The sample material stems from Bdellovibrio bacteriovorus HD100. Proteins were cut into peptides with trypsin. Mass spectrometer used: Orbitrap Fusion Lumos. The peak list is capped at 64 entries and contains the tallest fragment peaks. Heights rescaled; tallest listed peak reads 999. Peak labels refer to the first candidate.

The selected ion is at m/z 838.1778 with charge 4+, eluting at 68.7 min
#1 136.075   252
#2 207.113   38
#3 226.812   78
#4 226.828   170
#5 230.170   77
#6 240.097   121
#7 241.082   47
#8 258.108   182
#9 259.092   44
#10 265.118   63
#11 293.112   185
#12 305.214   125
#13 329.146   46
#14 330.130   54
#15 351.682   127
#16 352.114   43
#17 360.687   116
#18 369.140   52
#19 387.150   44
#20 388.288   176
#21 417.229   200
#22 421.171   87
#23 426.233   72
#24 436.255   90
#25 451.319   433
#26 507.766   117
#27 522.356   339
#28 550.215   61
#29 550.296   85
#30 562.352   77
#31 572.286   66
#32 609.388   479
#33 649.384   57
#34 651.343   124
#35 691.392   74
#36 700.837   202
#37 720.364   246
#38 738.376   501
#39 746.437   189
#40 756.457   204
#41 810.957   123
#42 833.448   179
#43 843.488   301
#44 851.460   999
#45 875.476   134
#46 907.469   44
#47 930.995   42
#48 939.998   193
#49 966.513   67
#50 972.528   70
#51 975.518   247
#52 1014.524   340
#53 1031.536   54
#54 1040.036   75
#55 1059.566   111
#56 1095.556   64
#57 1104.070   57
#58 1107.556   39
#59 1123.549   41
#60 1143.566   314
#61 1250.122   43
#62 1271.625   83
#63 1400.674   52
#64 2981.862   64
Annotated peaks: 136.075 imm(Y) | 240.097 internal EQ-H2O | 241.082 internal EE-H2O | 258.108 internal EQ | 259.092 internal EE | 265.118 internal YE-CO | 293.112 internal YE | 305.214 whole tag | 329.146 internal QEA | 330.130 internal EAE | 369.140 internal EQE-H2O | 387.150 internal EQE | 421.171 internal YEQ | 436.255 b1 | 451.319 y1 | 522.356 y2 | 550.215 internal YEQE | 550.296 b2 | 562.352 internal EK(tmtpro) | 609.388 y3 | 649.384 internal EK(tmtpro)S | 651.343 b3 | 691.392 internal EEK(tmtpro) | 720.364 b4-H2O | 738.376 b4 | 746.437 y8++ | 756.457 y4 | 810.957 y9++ | 833.448 b5-H2O | 843.488 y5 | 851.460 b5 | 875.476 y10++ | 930.995 y11-H2O++ | 939.998 y11++ | 966.513 y12-H2O++ | 972.528 y6 | 975.518 y12++ | 1014.524 b6 | 1040.036 y13++ | 1059.566 y7 | 1095.556 y14-NH3++ | 1104.070 y14++ | 1143.566 b7 | 1250.122 y16++ | 1271.625 b8 | 1400.674 b9
ID: (tmtpro)-MNTSIYEQEAEEEK(tmtpro)SESFSAK(tmtpro) (0.99)
Mods: a TMTpro tag on the N-terminus, a TMTpro tag on K14 and a TMTpro tag on K21 | Chemical formula: C126[13C]21H232N28[15N]6O51S | Theoretical neutral mass: 3348.6853 Da | Error: -1.0 ppm | Matched intensity: 82% | Backbone bonds with an ion: 20 of 20 | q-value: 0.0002 | Protein: Uncharacterized protein (Bd2573, Q6MK40) | Protein's organism: Bdellovibrio bacteriovorus | Measured neutral mass: 3348.682 Da